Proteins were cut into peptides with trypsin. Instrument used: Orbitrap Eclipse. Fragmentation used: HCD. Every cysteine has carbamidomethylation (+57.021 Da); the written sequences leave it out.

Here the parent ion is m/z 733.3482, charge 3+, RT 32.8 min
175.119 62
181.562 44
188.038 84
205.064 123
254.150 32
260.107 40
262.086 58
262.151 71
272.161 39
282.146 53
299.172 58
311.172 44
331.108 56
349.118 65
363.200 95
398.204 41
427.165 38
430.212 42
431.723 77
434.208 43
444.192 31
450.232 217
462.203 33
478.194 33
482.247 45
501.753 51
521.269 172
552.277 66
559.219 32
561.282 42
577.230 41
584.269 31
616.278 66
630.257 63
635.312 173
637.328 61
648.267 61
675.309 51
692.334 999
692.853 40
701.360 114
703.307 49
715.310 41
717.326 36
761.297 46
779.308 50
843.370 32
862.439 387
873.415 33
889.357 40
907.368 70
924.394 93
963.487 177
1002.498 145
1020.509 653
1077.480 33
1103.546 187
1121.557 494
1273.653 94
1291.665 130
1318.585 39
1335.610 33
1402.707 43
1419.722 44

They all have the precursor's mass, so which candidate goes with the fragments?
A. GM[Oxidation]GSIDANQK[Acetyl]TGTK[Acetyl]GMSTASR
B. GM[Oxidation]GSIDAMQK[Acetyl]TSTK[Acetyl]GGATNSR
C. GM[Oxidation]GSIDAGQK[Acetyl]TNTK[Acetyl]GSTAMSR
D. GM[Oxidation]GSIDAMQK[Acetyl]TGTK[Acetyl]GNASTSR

Selected: D, GM[Oxidation]GSIDAMQK[Acetyl]TGTK[Acetyl]GNASTSR.

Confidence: fairly high
Assignments: [(175.119, "y1"), (262.151, "y2"), (363.200, "y3"), (450.232, "y4"), (521.269, "y5"), (635.312, "y6"), (692.334, "y7"), (862.439, "y8"), (431.723, "y8^2"), (963.487, "y9"), (482.247, "y9^2"), (1020.509, "y10"), (1121.557, "y11"), (561.282, "y11^2"), (1291.665, "y12"), (1419.722, "y13"), (205.064, "b2"), (262.086, "b3"), (349.118, "b4"), (462.203, "b5"), (577.230, "b6"), (648.267, "b7"), (779.308, "b8"), (907.368, "b9"), (1077.480, "b10"), (675.309, "y7-NH3"), (1002.498, "y10-H2O"), (501.753, "y10-H2O^2"), (1103.546, "y11-H2O"), (552.277, "y11-H2O^2"), (1273.653, "y12-H2O"), (637.328, "y12-H2O^2"), (1402.707, "y13-NH3"), (701.360, "y13-H2O^2"), (331.108, "b4-H2O"), (398.204, "b5-CH4SO"), (444.192, "b5-H2O"), (559.219, "b6-H2O"), (584.269, "b7-CH4SO"), (630.257, "b7-H2O"), (715.310, "b8-CH4SO"), (761.297, "b8-H2O"), (843.370, "b9-CH4SO"), (889.357, "b9-H2O"), (1318.585, "b13-H2O"), (434.208, "a5"), (254.150, "int K[Acetyl]T-H2O"), (260.107, "int MQ"), (272.161, "int K[Acetyl]T"), (299.172, "int QK[Acetyl]"), (430.212, "int MQK[Acetyl]")]